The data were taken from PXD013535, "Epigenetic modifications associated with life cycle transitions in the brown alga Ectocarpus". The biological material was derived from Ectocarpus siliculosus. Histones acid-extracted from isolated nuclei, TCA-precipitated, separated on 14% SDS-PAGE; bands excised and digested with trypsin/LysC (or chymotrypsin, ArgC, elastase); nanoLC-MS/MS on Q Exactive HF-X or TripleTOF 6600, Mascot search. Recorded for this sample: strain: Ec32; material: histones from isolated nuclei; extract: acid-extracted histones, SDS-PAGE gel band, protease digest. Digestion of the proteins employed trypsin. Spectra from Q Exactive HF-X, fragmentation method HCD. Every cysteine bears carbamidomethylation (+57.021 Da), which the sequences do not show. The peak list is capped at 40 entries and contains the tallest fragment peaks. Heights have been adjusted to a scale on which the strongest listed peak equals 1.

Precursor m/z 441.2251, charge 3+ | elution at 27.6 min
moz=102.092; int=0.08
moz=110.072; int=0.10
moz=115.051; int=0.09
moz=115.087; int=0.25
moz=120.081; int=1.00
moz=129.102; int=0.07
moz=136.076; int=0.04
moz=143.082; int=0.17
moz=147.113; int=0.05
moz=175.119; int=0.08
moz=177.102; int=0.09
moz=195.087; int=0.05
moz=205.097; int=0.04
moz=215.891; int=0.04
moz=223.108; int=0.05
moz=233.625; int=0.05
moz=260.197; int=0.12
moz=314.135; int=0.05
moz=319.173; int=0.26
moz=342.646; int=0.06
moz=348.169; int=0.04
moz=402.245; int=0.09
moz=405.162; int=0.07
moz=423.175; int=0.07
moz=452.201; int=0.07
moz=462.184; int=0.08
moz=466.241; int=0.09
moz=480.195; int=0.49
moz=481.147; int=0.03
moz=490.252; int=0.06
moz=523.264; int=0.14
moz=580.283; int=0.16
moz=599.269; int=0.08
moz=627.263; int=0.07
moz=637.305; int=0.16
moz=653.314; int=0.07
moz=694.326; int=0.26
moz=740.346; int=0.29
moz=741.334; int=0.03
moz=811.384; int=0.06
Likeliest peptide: NYRDTGGGVLNR - 0.60
Observed mass: 1320.653 Da
What each peak is: imm. Y at 136.076; y1 at 175.119; y3 at 402.245; b9-NH3^2+ at 452.201
Probable second peptide in the scan: HGGGGGGFGGGGFGSR, 3+, precursor 440.86. Ions: b2 at 195.087; y3 at 319.173; b6 at 423.175; y4 at 466.241; b7 at 480.195; y5 at 523.264; y6 at 580.283; b8 at 627.263; y7 at 637.305; y8 at 694.326